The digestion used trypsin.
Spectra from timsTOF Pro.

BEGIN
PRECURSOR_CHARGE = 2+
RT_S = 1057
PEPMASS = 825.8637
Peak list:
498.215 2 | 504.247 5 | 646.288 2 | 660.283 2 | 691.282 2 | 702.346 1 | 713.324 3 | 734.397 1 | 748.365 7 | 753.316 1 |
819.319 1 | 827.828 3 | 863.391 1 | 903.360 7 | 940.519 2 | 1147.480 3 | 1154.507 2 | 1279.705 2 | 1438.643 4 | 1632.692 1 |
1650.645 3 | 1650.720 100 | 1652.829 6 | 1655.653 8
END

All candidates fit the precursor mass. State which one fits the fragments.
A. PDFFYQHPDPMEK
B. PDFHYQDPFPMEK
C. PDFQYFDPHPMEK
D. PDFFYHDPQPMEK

B fits best. b and y ions matched: 4 for A, 9 for B, 4 for C and 4 for D.

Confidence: high
Identified fragments:
- y4+, 504.247
- y10++, 646.288
- b5+, 660.283
- y6+, 748.365
- y7+, 863.391
- b7+, 903.360
- b9+, 1147.480
- y9+, 1154.507
- y11+, 1438.643
- precursor+, 1650.720